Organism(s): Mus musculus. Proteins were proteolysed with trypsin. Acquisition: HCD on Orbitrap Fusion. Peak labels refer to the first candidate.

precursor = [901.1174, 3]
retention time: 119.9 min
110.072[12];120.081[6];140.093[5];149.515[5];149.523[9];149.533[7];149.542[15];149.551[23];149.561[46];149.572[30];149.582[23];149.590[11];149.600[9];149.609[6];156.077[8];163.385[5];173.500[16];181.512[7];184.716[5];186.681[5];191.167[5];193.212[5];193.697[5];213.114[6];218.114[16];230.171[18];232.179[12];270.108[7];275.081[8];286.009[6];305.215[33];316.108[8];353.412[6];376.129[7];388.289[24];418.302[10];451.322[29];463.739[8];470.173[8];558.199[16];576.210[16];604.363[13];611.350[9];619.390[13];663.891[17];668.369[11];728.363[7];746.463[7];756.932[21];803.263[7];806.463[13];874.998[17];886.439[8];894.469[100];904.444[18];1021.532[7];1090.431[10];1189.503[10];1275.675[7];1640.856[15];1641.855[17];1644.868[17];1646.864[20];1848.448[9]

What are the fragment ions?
{"110.072": "immonium H", "120.081": "immonium F", "305.215": "whole tag", "376.129": "int(C[Carbamidomethyl]NT)", "451.322": "y1", "558.199": "b5-H2O", "576.210": "b5", "611.350": "y2", "663.891": "y6++", "756.932": "y7++", "806.463": "y8++", "874.998": "y9++", "894.469": "y5", "904.444": "b12++", "1090.431": "b9", "1189.503": "b10"}

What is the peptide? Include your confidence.
[Acetyl]-SAC[Carbamidomethyl]NTFTEHVWK[TMTpro]PGEC[Carbamidomethyl]K[TMTpro] (99%)